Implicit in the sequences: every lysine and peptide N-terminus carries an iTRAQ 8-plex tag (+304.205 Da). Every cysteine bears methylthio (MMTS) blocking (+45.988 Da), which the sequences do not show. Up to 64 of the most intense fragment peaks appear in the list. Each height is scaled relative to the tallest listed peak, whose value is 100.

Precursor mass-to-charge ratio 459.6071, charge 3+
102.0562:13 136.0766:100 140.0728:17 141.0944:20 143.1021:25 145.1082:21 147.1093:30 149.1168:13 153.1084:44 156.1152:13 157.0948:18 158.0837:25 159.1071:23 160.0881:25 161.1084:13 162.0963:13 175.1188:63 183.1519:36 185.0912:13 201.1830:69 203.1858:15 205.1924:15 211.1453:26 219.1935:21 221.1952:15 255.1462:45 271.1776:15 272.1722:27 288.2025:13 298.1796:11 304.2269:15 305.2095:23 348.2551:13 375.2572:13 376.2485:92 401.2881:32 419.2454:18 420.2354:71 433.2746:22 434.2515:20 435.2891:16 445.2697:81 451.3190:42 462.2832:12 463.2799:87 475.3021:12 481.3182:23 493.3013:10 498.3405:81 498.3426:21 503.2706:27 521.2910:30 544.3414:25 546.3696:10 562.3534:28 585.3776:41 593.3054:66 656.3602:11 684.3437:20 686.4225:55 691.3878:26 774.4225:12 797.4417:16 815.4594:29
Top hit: ASVETSPLLR
Match probability: 99%
Calculated mass: 1375.7978 Da | Precursor mass error: +1.2 ppm | Intensity explained: 40% | Backbone bonds with an ion: 9 of 9 | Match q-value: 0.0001 | Taxon: Homo sapiens | Neutral mass: 1375.799 Da
Fragment assignments: immonium E 102.06, y1 175.12, y2-NH3 271.18, y2 288.20, a1 348.26, b1 376.25, y3 401.29, a2 435.29, b2-H2O 445.27, b2 463.28, y4-NH3 481.32, y4 498.34, b3-H2O 544.34, b3 562.35, y5 585.38, y6 686.42, b4 691.39, b5-H2O 774.42, y7-H2O 797.44, y7 815.46

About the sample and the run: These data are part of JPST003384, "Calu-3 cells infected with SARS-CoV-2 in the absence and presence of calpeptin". organism=Homo sapiens. Experimental condition: strain: Calu-3; material: cells. The protease here was trypsin. Mass spectrometer used: TripleTOF 5600.